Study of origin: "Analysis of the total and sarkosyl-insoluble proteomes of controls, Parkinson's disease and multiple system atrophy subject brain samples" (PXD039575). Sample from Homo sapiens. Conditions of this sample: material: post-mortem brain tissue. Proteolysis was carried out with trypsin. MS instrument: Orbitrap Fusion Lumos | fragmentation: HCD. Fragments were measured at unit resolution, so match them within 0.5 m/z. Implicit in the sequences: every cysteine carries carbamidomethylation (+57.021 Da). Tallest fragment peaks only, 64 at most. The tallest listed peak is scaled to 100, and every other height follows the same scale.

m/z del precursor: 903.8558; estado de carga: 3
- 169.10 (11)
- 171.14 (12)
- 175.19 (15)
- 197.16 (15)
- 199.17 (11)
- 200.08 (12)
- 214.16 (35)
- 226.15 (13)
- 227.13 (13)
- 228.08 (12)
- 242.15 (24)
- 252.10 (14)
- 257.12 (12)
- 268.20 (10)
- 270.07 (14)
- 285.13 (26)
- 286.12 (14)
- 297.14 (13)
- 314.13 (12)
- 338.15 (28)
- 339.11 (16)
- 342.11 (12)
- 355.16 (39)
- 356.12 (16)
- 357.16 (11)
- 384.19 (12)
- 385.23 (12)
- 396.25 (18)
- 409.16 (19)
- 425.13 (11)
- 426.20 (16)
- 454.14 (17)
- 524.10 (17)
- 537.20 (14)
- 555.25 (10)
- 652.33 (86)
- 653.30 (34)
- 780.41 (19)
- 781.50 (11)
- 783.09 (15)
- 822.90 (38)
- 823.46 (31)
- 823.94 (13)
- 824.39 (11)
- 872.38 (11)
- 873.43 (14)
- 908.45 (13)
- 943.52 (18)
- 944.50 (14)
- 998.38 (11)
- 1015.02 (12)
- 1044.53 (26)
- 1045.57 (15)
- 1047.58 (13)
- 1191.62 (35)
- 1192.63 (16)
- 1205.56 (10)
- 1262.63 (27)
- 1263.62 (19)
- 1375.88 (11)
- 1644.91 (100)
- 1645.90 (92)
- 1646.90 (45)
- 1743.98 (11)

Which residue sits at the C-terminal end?
R = arginine.

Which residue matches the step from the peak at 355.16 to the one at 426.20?
Gap of 71.04 observed, consistent with residue mass 71.04 for alanine (A).

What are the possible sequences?
QLLAQQGGVAVPATLAFTYKPPGLLR
Probability: 99%

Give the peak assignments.
1644.91: y15
1645.90: y15 iso1
652.33: y6
355.16: b3
822.90: y15++
1191.62: y10
214.16: a2
653.30: y6 iso1
338.15: b3-NH3
1262.63: y11
1044.53: y9
242.15: b2
409.16: b4-NH3
1263.62: y11 iso1
780.41: y7
943.52: y8
1192.63: y10 iso1
426.20: b4
1045.57: y9 iso1
175.19: y1
537.20: b5-NH3 or y5-H2O
270.07: y2-H2O
1047.58: b11-H2O
908.45: y17++
1015.02: y20++
384.19: y3-NH3
1375.88: y12
872.38: y16++
781.50: y7 iso1
1743.98: y16
555.25: y5